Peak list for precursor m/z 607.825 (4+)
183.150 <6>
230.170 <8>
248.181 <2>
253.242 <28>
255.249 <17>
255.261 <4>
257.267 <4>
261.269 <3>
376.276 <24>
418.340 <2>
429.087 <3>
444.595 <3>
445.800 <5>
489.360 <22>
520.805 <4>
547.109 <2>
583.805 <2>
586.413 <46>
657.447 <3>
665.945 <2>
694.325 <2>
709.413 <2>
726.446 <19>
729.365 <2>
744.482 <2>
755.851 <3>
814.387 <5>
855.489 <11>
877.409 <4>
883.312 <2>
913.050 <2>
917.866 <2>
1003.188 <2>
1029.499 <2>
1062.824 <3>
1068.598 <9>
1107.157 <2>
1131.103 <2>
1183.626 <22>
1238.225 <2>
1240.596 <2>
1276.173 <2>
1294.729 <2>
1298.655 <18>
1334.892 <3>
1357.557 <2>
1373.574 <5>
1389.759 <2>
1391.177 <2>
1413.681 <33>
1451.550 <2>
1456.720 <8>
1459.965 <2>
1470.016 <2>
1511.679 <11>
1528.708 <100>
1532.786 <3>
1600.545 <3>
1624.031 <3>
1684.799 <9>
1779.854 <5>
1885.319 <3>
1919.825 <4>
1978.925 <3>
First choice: RK[TMT6plex]PDEVNDDDDVGSAPLK[TMT6plex]
Match probability: 99%
Also possible: none found
PTMs: a TMT 6/10/11-plex tag on K2 and a TMT 6/10/11-plex tag on K18; Calculated monoisotopic mass: 2427.2647 Da; Matched intensity: 69%; Cleavages seen: 13 of 17; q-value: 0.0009; Observed mass: 2427.271 Da; Order not fixed by the main ion series: R1-D4, V6-N7
Peak labels:
230.170 → cleaved tag
376.276 → y1
489.360 → y2
583.805 → b8-NH3++
586.413 → y3
657.447 → y4
709.413 → b4-NH3
726.446 → b4
744.482 → y5
755.851 → b11-H2O++
814.387 → b12++
855.489 → b5
877.409 → b14-H2O++
1068.598 → b7
1183.626 → b8
1298.655 → b9
1413.681 → b10
1456.720 → y12-H2O
1511.679 → b11-NH3
1528.708 → b11
1684.799 → b13

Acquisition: Sampled organism(s): Cyprinodon variegatus. Recorded for this sample: run type: fraction series; material: liver; sex: male; TMT mix: 5 ethinyl estradiol 100 ng/L pools and 5 solvent control (DMSO) pools; time: 7 days exposure. The enzyme used for digestion was trypsin. Mass spectrometer used: LTQ Orbitrap Elite.